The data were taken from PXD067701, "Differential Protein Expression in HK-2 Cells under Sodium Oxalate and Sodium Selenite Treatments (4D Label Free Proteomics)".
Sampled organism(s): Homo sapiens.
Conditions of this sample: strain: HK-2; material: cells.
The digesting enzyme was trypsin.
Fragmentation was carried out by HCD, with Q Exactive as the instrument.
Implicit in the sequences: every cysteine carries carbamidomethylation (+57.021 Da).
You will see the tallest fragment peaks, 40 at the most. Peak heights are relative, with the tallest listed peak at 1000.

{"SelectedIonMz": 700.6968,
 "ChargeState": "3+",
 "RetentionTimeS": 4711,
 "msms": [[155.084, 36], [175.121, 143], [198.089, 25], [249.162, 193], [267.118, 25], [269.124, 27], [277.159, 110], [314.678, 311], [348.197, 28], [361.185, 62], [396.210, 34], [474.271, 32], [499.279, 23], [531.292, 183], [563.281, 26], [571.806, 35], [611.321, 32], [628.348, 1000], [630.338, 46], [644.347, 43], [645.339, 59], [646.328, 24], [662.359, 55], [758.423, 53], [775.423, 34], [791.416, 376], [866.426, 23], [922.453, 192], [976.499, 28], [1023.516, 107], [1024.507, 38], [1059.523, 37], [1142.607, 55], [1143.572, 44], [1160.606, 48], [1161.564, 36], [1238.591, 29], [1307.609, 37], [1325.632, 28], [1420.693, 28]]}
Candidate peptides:
- LYANTVLSGGTTMYPGIADR [0.99]
PTMs: none; Molecular formula: C92H146N24O30S; Monoisotopic mass: 2099.0357 Da; Bond coverage: 15 of 19; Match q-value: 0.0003; Residues whose order the peaks leave open: L1-Y2, N4-T5, A18-D19
Interpreted peaks: y1 175.121, y3 361.185, y4 474.271, y5 531.292, y6 628.348, y6++ 314.678, y7 791.416, y7++ 396.210, y8 922.453, y9 1023.516, y12 1238.591, y13 1325.632, b2 277.159, b3 348.197, b5 563.281, b6 662.359, b10 976.499, y6-NH3 611.321, y13-H2O 1307.609, y14-H2O 1420.693, b6-H2O 644.347, b6-NH3 645.339, b7-NH3 758.423, b12-H2O 1160.606, a2 249.162, internal PG 155.084